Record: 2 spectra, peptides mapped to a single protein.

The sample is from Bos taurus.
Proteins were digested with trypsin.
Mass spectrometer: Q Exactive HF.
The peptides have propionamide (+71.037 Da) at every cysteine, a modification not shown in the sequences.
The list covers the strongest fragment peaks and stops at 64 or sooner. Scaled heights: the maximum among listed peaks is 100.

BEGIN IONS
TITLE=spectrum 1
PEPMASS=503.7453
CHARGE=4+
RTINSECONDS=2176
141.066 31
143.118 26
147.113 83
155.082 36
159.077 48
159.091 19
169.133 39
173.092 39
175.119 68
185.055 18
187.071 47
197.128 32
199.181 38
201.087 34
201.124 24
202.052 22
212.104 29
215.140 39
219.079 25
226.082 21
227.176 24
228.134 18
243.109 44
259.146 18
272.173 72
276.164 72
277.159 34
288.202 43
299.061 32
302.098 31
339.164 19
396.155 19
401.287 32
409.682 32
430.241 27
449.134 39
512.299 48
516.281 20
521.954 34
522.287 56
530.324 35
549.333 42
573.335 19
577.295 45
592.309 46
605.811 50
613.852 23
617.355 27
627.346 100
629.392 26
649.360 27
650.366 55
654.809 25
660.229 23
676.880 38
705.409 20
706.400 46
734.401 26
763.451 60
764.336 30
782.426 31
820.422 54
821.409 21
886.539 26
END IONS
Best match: AM[Oxidation]DDPNVTEHEKVELLR
Assignment confidence: good, 90%
Interpreted peaks: {"y1": 175.119, "y2": 288.202, "y3": 401.287, "y4": 530.324, "y5": 629.392, "y7": 886.539, "y8^2": 512.299, "y10^2": 627.346, "y11^2": 676.880, "y13^2": 782.426, "y13^3": 521.954, "b2": 219.079, "b4": 449.134, "b6": 660.229, "b2-CH4SO": 155.082, "y13^3 isotope": 522.287}

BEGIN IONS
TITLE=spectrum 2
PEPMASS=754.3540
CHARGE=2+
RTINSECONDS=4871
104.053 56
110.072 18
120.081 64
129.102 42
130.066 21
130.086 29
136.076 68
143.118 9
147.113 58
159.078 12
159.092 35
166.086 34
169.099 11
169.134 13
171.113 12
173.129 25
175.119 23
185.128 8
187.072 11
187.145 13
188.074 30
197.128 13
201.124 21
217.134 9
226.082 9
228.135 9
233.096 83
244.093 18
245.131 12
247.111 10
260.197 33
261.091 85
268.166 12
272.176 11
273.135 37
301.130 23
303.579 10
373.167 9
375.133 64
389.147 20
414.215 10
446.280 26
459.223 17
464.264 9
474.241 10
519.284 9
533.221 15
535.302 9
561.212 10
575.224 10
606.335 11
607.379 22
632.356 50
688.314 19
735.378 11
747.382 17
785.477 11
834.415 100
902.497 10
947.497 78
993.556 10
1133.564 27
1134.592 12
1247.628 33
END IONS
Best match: MENWLSDWWLK
Assignment confidence: firm, 99%
Interpreted peaks: {"y1": 147.113, "y2": 260.197, "y3": 446.280, "y4": 632.356, "y5": 747.382, "y6": 834.415, "y7": 947.497, "y9": 1247.628, "b2": 261.091, "b3": 375.133, "b4": 561.212, "y1-H2O": 129.102, "y1-NH3": 130.086, "a2": 233.096, "a4": 533.221, "LS-CO internal": 173.129, "LS internal": 201.124, "EN-H2O internal": 226.082, "EN internal": 244.093, "NW-CO internal": 273.135, "NW internal": 301.130, "WW internal": 373.167, "SDW internal": 389.147, "NWL internal": 414.215, "SDWW internal": 575.224, "M immonium": 104.053, "W immonium": 159.092}
Probably mixed in: VM[Oxidation]PFVDILFGNEM[Oxidation]EAAAFAR, 3+, precursor 754.03. Ions: y1 175.119, b2 247.111, y4 464.264, y5 535.302, y6 606.335, y7 735.378

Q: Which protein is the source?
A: Carnitine O-acetyltransferase (CRAT, Q08DN5).

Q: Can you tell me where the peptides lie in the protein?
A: MENWLSDWWLK (94-104), AMDDPNVTEHEKVELLR (481-497).

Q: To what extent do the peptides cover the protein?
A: 28 of 626 residues, which is 4%.